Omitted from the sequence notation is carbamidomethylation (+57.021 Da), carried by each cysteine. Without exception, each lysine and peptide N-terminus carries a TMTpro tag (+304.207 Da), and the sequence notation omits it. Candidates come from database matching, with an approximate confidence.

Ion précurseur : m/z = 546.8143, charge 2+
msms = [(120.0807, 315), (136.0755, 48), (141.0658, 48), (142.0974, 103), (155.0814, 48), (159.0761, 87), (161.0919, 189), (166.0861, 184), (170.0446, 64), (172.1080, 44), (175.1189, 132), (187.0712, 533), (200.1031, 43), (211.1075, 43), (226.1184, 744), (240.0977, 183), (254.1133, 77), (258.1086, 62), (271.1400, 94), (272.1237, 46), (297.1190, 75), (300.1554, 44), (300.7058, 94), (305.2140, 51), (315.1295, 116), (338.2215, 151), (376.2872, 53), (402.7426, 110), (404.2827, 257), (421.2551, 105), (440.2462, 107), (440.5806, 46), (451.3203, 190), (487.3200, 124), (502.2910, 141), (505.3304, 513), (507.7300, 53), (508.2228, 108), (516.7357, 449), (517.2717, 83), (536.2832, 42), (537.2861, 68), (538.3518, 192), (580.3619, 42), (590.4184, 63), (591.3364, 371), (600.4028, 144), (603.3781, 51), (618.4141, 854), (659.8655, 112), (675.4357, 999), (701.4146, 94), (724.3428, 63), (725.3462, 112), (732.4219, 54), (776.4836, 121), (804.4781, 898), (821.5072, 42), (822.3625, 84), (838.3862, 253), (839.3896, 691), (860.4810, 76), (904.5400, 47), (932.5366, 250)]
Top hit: VTLGEQAA 0.99
Modified residues: only the fixed ones; Elemental formula: C41[13C]7H82N10[15N]2O16; Theoretical neutral mass: 1091.6147 Da; Precursor error: -0.6 ppm; Share of listed intensity explained: 42%; Backbone bonds with an ion: 6 of 7; Residues the ladder does not order: none
Fragment annotation:
161.0919 y2
404.2827 b1
505.3304 b2
618.4141 b3
675.4357 b4
804.4781 b5
932.5366 b6
271.1400 y3-H2O
272.1237 y3-NH3
487.3200 b2-H2O
600.4028 b3-H2O
376.2872 a1
590.4184 a3
776.4836 a5
904.5400 a6
297.1190 int. GEQ-H2O
300.1554 int. LGE
315.1295 int. GEQ
305.2140 whole tag

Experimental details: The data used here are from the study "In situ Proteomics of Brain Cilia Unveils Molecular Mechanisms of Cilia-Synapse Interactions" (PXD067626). The sample under study is from Mus musculus. The enzyme used for digestion was trypsin. Fragmentation method: HCD.